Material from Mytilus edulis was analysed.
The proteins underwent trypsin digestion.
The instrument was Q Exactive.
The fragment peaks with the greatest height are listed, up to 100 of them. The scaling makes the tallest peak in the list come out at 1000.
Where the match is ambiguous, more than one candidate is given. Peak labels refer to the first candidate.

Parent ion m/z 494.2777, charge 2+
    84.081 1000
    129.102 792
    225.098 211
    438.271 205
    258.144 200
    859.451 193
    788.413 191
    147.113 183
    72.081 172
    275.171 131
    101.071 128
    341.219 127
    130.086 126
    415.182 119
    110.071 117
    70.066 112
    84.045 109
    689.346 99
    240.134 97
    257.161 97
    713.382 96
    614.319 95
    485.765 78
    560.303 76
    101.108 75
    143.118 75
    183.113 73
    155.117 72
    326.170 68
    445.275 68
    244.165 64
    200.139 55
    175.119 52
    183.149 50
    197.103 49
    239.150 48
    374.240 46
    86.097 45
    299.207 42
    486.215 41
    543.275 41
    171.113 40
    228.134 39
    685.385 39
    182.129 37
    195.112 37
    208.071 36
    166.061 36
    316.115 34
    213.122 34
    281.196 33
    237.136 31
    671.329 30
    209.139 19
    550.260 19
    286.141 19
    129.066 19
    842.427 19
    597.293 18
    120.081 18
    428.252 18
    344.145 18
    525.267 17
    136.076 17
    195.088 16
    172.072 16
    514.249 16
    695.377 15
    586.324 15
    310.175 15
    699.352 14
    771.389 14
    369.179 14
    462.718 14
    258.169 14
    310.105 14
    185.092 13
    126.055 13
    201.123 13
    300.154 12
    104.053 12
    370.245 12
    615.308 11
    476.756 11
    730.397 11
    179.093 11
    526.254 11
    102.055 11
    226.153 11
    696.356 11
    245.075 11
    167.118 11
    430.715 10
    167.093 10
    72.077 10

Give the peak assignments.
y1 at 147.113, y2 at 275.171, y3 at 374.240, y4 at 445.275, y5 at 560.303, y6 at 689.346, y7 at 788.413, y8 at 859.451, b2 at 200.139, b3 at 299.207, b4 at 428.252, b5 at 543.275, b6 at 614.319, b7 at 713.382, y1-18 at 129.102, y1-17 at 130.086, y2-18 at 257.161, y2-17 at 258.144, y6-18 at 671.329, y7-17 at 771.389, y8-17 at 842.427, b2-18 at 182.129, b2-17 at 183.113, b3-18 at 281.196, b5-18 at 525.267, b5-17 at 526.254, b6-17 at 597.293, b7-18 at 695.377, b7-17 at 696.356, a1 at 101.108, a7 at 685.385, precursor-17(2+) at 485.765, internal DAV at 286.141, internal AVE at 300.154, internal EDA at 316.115, internal VED at 344.145, internal AVED at 415.182, imm. V at 72.081, imm. E-18 at 84.045, imm. K-17 at 84.081, imm. Q at 101.071, imm. E at 102.055

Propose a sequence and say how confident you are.
KAVEDAVQK
Reliability: 99%
Could also be: none close

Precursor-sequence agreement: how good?
Expected m/z 494.2771; deviation +1.2 ppm.

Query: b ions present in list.
b2, b3, b4, b5, b6 and b7.

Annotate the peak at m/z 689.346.
The ion y6 accounts for m/z 689.346: the last 6 residues (EDAVQK), charge 1+.

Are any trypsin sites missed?
1; cleavage was missed after K1.